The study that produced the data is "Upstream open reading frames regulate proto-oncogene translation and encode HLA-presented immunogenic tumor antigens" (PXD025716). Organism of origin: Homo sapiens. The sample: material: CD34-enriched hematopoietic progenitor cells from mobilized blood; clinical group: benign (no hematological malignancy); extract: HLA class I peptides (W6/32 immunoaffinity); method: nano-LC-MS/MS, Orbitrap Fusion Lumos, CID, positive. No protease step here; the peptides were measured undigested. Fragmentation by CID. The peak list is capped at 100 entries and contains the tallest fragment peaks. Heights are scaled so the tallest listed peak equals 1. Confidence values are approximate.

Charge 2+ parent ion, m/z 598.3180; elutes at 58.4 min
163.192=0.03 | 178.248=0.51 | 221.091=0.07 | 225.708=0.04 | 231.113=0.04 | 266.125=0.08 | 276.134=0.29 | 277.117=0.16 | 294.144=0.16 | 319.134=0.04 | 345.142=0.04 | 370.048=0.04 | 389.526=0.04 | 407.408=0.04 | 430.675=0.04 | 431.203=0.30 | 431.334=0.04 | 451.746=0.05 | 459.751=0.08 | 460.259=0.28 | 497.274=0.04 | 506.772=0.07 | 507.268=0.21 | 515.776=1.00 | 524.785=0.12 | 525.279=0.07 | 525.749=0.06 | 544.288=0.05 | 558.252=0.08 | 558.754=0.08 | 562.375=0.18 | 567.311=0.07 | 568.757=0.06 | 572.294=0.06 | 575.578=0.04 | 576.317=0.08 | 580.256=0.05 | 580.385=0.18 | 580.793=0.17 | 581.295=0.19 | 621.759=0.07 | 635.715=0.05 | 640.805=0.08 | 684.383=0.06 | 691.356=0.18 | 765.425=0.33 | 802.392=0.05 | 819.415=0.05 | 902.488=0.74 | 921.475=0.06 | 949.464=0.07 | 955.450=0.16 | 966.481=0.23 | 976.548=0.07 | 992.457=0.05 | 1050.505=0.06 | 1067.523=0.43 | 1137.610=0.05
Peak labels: 515.78 is b8^2+, 902.49 is b7, 1067.52 is y8, 765.43 is b6, 431.20 is y3, 276.13 is y2-H2O, 966.48 is y7, 507.27 is b8-NH3^2+, 691.36 is y5, 294.14 is y2, 277.12 is y2-NH3, 266.13 is int. HQ, 506.77 is b8-H2O^2+, 949.46 is y7-NH3, 1050.51 is y8-NH3, 819.42 is y6, 544.29 is y4, 451.75 is b7^2+, 802.39 is y6-NH3
Putative IDs: {"KTFQFLHQF": "99%"}
Mods: none; Molecular formula: C59H82N14O13; Calculated monoisotopic mass: 1194.6186 Da; Mass error: +2.4 ppm; Explained intensity: 56%; Cleavages seen: 8 of 8; Protein match: Protein broad-minded (TBC1D32, Q96NH3); Location: 1083-1091; Protein's organism: Homo sapiens; Neutral mass: 1194.621 Da